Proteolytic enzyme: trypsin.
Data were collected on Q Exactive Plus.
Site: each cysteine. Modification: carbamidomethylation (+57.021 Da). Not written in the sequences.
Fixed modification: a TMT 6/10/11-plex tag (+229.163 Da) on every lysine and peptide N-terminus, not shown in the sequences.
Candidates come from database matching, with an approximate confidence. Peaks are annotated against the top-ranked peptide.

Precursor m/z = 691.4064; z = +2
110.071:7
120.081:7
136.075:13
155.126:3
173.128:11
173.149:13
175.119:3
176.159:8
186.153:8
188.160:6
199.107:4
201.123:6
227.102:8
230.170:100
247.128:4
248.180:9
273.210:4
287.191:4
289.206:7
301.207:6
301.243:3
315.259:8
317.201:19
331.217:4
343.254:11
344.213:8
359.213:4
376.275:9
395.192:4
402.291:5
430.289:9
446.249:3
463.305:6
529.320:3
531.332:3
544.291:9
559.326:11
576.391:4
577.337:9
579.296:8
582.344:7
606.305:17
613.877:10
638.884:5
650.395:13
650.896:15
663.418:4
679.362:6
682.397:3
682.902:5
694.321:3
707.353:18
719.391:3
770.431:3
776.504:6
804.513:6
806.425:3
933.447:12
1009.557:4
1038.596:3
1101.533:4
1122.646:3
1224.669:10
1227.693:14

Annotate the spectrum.
120.081 (F immonium); 201.123 (y2-H2O); 230.170 (whole tag); 344.213 (b1); 576.391 (y3); 582.344 (b6++); 606.305 (b3); 638.884 (b7++); 663.418 (y4); 682.397 (precursor-H2O++); 682.902 (precursor-NH3++); 719.391 (b4); 776.504 (y5); 806.425 (b5); 1038.596 (y7)

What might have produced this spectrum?
1. NFDISKIS (0.99)